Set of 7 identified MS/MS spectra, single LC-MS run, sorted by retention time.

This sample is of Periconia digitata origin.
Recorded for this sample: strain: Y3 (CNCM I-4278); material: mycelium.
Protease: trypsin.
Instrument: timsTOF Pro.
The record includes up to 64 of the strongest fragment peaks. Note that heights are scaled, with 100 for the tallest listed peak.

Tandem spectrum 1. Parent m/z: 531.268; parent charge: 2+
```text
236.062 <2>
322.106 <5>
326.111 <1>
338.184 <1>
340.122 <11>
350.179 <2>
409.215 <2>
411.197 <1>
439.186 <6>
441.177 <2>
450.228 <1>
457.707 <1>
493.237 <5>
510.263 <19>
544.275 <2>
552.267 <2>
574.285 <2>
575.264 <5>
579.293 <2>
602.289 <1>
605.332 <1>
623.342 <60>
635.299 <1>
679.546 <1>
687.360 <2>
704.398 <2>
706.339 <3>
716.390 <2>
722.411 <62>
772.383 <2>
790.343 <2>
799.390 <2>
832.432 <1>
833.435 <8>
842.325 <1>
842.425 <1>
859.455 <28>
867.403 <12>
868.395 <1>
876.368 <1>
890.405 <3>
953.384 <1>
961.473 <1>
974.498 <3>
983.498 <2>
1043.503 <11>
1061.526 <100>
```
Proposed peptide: SDHVITAYR
Probability correct: 0.99
Monoisotopic mass: 1060.5302 Da
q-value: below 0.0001
Measured neutral mass: 1060.521 Da
Peak labels:
322.106,b3-H2O
338.184,y2
340.122,b3
409.215,y3
411.197,a4
439.186,b4
493.237,y4-NH3
510.263,y4
552.267,b5
605.332,y5-H2O
623.342,y5
635.299,b6-H2O
704.398,y6-H2O
706.339,b7-H2O
722.411,y6
859.455,y7
974.498,y8
1061.526,prec

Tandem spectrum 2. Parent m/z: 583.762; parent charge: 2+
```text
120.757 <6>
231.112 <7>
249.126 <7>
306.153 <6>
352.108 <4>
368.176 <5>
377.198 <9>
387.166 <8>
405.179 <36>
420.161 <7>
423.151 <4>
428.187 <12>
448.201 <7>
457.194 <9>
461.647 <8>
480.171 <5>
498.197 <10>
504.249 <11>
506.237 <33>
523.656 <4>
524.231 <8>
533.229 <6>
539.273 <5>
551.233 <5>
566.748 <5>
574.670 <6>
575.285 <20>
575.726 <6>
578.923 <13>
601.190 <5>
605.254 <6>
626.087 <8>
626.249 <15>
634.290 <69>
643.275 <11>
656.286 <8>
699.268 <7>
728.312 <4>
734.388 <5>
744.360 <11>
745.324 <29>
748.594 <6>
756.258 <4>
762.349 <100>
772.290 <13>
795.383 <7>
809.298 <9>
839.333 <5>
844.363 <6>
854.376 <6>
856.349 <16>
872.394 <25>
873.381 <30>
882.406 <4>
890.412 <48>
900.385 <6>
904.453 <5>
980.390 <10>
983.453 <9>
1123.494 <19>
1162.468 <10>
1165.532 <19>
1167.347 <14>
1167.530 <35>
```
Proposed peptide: EFQQQEAMR
Probability correct: 0.99
Monoisotopic mass: 1165.5186 Da
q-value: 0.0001
Measured neutral mass: 1165.509 Da
Peak labels:
249.126,a2
377.198,y3
387.166,b3-H2O
405.179,b3
506.237,y4
533.229,b4
634.290,y5
643.275,b5-H2O
744.360,y6-H2O
745.324,y6-NH3
762.349,y6
844.363,b7-NH3
872.394,y7-H2O
873.381,y7-NH3
890.412,y7

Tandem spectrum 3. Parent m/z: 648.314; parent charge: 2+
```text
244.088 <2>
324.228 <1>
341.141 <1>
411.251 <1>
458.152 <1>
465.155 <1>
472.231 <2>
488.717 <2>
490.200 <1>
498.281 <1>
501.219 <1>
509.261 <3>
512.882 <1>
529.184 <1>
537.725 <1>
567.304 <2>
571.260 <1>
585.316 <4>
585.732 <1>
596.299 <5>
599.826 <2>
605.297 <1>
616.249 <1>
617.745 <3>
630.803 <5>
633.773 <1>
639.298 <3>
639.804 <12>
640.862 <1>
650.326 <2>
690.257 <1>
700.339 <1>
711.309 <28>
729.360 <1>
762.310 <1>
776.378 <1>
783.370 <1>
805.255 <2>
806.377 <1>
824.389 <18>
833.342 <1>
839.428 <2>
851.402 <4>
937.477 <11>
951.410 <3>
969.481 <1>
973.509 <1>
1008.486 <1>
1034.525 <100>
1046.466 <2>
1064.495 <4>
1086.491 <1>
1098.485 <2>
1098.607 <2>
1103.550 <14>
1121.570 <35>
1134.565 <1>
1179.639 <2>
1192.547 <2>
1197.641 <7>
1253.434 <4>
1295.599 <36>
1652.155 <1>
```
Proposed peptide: SSSPLIDSTSSSK
Probability correct: 0.99
Monoisotopic mass: 1294.6252 Da
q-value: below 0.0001
Measured neutral mass: 1294.613 Da
Peak labels:
244.088,b3-H2O
341.141,b4-H2O
472.231,b5
509.261,y5
567.304,b6-H2O
585.316,b6
596.299,y6
639.298,prec-H2O++
639.804,prec-NH3++
700.339,b7
711.309,y7
806.377,y8-H2O
824.389,y8
937.477,y9
1034.525,y10
1103.550,y11-H2O
1121.570,y11

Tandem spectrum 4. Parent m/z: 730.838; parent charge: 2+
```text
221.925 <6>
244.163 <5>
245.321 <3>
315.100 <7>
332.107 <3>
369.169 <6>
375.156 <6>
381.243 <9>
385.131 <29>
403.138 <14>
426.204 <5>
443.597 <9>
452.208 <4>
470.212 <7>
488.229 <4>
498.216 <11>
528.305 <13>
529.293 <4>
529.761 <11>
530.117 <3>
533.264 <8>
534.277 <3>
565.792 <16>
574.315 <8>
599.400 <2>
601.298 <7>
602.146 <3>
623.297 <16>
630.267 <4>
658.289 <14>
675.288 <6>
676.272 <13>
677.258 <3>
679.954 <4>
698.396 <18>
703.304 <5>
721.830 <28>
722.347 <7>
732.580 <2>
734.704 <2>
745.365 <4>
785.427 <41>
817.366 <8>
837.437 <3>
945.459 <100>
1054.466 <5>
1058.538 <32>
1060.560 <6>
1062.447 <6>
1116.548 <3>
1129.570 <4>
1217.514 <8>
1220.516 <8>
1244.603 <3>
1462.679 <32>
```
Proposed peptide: ESDAIC[+57.0215]SVAFHPK
Probability correct: 0.99
Monoisotopic mass: 1459.6766 Da
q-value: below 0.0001
Measured neutral mass: 1459.661 Da
Peak labels:
244.163,y2
332.107,b3
385.131,b4-H2O
403.138,b4
498.216,b5-H2O
698.396,y6
721.830,prec-H2O++
785.427,y7
945.459,y8
1058.538,y9
1062.447,b10-H2O
1129.570,y10
1217.514,b11
1244.603,y11

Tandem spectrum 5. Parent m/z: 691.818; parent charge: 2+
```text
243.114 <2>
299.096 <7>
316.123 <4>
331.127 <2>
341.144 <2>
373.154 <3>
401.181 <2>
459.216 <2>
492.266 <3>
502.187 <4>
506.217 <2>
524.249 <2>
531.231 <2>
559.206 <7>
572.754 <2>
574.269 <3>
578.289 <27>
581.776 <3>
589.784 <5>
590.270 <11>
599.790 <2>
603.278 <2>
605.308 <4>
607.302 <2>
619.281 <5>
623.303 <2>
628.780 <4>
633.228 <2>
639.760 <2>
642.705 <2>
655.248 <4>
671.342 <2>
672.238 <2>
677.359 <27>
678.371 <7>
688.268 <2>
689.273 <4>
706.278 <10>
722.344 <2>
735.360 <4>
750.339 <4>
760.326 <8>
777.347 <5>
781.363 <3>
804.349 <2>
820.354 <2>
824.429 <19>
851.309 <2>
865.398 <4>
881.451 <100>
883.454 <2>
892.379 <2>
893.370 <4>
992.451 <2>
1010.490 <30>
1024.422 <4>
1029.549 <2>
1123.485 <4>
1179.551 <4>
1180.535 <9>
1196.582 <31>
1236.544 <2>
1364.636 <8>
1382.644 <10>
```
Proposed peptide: GEWEGFVSMVNK
Probability correct: 0.99
Monoisotopic mass: 1381.6336 Da
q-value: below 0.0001
Measured neutral mass: 1381.621 Da
Peak labels:
373.154,b3
502.187,b4
559.206,b5
578.289,y5
589.784,y10-H2O++
590.270,y10-NH3++
677.359,y6
688.268,b6-H2O
706.278,b6
824.429,y7
881.451,y8
892.379,b8
1010.490,y9
1179.551,y10-NH3
1196.582,y10
1236.544,b11

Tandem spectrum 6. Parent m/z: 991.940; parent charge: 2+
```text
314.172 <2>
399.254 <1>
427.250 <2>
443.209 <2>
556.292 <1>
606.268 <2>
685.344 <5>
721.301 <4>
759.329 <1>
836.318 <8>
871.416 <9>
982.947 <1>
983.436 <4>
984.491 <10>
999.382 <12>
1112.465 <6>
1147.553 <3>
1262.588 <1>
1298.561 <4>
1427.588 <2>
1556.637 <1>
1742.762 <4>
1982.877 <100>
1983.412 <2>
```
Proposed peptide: LEAIEEWLYDDGEDASK
Probability correct: 0.99
Monoisotopic mass: 1981.8793 Da
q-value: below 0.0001
Measured neutral mass: 1981.865 Da
Peak labels:
314.172,b3
427.250,b4
443.209,int(EAIE)
556.292,b5
606.268,y6
685.344,b6
721.301,y7
836.318,y8
871.416,b7
982.947,prec-H2O++
983.436,prec-NH3++
984.491,b8
999.382,y9
1112.465,y10
1147.553,b9
1262.588,b10
1298.561,y11
1427.588,y12
1556.637,y13
1982.877,prec

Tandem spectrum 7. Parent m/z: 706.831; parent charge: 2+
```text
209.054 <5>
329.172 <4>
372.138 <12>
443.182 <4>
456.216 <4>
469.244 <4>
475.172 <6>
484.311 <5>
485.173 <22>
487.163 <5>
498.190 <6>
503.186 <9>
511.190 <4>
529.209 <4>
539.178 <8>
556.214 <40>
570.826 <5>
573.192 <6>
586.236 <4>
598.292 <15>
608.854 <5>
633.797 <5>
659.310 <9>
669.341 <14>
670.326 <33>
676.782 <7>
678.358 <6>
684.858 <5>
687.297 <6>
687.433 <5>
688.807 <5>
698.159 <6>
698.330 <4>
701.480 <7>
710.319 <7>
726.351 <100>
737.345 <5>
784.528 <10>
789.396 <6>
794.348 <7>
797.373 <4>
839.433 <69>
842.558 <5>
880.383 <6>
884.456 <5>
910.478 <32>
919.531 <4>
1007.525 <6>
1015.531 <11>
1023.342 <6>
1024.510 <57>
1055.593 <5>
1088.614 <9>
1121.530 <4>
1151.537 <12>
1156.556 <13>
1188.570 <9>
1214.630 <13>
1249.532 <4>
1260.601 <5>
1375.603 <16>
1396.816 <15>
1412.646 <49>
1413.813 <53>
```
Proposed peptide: EGAMNALGAFFER
Probability correct: 0.99
Monoisotopic mass: 1411.6554 Da
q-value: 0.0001
Measured neutral mass: 1411.647 Da
Peak labels:
485.173,b5-H2O
503.186,b5
556.214,b6-H2O
598.292,y4
633.797,y12-NH3++
726.351,y6
839.433,y7
910.478,y8
1024.510,y9
1412.646,prec